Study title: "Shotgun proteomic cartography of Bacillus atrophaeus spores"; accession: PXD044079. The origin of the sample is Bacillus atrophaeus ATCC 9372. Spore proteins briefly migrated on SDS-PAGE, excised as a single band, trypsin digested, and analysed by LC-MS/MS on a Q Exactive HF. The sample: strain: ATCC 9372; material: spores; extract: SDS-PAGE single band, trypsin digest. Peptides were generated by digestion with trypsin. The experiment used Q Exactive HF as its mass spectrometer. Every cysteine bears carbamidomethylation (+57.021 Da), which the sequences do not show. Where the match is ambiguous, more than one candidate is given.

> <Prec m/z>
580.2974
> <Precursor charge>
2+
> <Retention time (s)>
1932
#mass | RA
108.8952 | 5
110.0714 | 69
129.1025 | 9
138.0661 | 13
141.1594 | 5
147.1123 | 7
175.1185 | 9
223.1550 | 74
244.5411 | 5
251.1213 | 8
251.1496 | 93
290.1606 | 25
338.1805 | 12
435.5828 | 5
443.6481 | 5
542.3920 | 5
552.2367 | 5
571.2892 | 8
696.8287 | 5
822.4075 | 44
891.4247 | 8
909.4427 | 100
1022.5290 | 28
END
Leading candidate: HLSPSVNSYR
Assignment confidence: 99%
Next best: nothing close
Modifications: none
Chemical formula: C50H78N16O16
Calculated mass: 1158.5782 Da
Precursor error: +1.8 ppm
Explained intensity: 81%
Bonds covered: 5 of 9
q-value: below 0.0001
Protein match: Rqc2 homolog RqcH (rqcH, A0ABN3Z9R2)
Location: 145-154
Order taken from the database: P4-S8
Annotated peaks:
- y1, 175.12
- y8, 909.44
- y9, 1022.53
- b2, 251.15
- b3, 338.18
- b8, 822.41
- y8-H2O, 891.42
- a2, 223.16
- parent-H2O²⁺, 571.29
- immonium H, 110.07